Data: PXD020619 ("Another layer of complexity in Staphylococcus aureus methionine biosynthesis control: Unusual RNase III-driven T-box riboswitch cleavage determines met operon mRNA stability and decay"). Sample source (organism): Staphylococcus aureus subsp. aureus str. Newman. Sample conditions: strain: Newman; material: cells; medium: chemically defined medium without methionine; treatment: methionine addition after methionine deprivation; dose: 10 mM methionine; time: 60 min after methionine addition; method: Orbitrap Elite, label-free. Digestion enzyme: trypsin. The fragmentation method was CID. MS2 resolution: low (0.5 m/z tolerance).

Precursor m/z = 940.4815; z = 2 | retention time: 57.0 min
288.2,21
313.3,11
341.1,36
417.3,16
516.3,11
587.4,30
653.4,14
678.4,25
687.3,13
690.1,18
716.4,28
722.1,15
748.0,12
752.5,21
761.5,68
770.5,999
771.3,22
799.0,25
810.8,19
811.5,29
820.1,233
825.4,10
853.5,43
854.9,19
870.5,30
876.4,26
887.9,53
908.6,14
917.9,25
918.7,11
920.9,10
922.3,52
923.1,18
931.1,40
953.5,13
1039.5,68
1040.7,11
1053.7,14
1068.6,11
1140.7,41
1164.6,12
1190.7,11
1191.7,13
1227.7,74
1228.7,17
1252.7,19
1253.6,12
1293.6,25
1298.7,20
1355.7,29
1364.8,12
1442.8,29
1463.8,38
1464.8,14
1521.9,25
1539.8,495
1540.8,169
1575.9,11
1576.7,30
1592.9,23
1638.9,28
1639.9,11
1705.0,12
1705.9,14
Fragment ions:
y15++ 770.5
y15 1539.8
y16++ 820.1
y15 iso1 1540.8
y11 1227.7
y9 1039.5
y15-H2O++ 761.5
y7 853.5
y10 1140.7
b15 1463.8
b3 341.1
y5 587.4
a10 870.5
y14 1442.8
y13 1355.7
y6 716.4
y16 1638.9
y17++ 876.4
b13 1293.6
y13++ 678.4
y15-H2O 1521.9
b16 1592.9
y2 288.2
y11 iso1 1228.7
y3 417.3
b15 iso1 1464.8
b12 1164.6
y9 iso1 1040.7
y4 516.3
y16 iso1 1639.9
Best hit: [+57.0215]-ALVPSGASTGEHEAVELR [high]
Formula: C79H130N24O29
Theoretical neutral mass: 1878.9436 Da
Intensity explained: 81%
Bonds covered: 14 of 17
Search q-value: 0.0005
Order not shown by the fragments: G6-A7, G10-E11, L17-R18